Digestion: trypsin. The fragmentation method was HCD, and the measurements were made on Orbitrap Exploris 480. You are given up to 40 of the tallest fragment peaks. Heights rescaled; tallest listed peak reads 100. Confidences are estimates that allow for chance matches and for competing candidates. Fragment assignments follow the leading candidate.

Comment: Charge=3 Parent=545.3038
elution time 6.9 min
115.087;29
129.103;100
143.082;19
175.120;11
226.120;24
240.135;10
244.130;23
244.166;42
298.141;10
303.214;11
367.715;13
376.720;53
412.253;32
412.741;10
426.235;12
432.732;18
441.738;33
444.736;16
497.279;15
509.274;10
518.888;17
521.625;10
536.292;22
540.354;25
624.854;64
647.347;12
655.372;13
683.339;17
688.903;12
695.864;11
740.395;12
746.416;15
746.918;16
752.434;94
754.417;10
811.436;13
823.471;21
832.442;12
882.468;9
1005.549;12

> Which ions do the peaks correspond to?
115.087 -> a_2+, 129.103 -> y_1-H2O+, 143.082 -> b_2+, 244.130 -> int(DK), 244.166 -> y_2+, 298.141 -> int(PAE), 367.715 -> y_7-H2O++, 376.720 -> y_7++, 412.253 -> y_4+, 426.235 -> int(KPAE), 432.732 -> b_9-H2O++, 441.738 -> b_9++, 509.274 -> int(PDKPA), 521.625 -> y_15+++, 536.292 -> b_6-H2O+, 540.354 -> y_5+, 624.854 -> y_12++, 655.372 -> y_6+, 683.339 -> b_7+, 688.903 -> y_13++, 695.864 -> b_14++, 746.416 -> y_14++, 746.918 -> y_14++ iso1, 752.434 -> y_7+, 811.436 -> b_8+, 823.471 -> y_8+, 882.468 -> b_9+

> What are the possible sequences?
AADKPAEKAPDKPAPK
Probability correct: 99%
Also possible: -